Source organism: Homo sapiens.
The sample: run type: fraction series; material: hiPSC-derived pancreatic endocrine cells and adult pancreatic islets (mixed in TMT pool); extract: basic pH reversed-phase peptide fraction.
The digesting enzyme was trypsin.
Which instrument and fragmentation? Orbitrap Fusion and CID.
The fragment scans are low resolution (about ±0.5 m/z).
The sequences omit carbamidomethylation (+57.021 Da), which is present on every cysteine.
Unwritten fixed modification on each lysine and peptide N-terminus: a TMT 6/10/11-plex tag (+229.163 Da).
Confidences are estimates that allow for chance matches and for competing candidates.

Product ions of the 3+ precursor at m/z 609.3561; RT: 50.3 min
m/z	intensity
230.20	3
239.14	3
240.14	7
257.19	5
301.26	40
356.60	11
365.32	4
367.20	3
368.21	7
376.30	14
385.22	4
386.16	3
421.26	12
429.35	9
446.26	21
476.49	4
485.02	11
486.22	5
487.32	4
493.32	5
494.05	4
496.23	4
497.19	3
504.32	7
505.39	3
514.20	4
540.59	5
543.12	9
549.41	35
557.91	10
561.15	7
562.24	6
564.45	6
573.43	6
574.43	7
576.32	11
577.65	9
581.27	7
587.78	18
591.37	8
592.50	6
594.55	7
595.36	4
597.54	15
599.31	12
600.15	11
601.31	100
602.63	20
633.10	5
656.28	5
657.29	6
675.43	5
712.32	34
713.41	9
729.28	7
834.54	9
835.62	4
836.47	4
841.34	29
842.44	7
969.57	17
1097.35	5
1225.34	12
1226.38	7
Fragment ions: y3^2 at 301.26, y4^2 at 365.32, y1 at 376.30, b5^2 at 421.26, y5^2 at 429.35, b6^2 or y6-NH3^2 at 485.02, y6^2 at 493.32, y2 at 504.32, y2 13C at 505.39, b7^2 at 549.41, y7^2 at 557.91, b3-H2O at 581.27, b3 at 599.31, y3 at 601.31, b4 at 712.32, b4 13C at 713.41, y4 at 729.28, b5 at 841.34, b5 13C at 842.44, b6 at 969.57
First choice: QQLLEQQQPQK
Reliability: firm
PTMs: only the fixed ones | Elemental formula: C74[13C]8H138N20[15N]2O24 | Error: +0.1 ppm | Cleavages seen: 8 of 10 | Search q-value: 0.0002 | From protein: SR-related and CTD-associated factor 8 (SCAF8, Q9UPN6) | Precursor neutral mass: 1825.046 Da